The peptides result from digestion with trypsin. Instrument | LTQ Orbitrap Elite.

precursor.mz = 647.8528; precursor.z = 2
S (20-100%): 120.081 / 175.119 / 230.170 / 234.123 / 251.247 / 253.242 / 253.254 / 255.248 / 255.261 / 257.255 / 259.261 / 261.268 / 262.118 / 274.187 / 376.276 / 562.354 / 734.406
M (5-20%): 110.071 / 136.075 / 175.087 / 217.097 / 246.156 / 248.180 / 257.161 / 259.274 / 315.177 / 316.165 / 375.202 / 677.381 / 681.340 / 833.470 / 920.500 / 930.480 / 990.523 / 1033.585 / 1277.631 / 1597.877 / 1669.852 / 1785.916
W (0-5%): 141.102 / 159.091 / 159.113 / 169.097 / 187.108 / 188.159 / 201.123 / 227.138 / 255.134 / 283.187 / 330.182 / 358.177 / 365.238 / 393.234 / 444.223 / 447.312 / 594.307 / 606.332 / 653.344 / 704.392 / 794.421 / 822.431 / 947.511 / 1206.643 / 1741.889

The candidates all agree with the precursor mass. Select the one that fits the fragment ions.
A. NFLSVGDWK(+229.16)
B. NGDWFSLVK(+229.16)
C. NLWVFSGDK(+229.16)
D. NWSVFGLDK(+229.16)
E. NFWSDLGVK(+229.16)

It is A, NFLSVGDWK(+229.16).

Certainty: 99%
Peaks accounted for: 234.123 a2; 230.170 cleaved tag; 562.354 y2; 734.406 y4; 262.118 b2; 120.081 Imm-F; 376.276 y1; 920.500 y6; 375.202 b3; 833.470 y5; 1033.585 y7; 677.381 y3; 358.177 b3-NH3; 159.091 Imm-W; 444.223 b4-H2O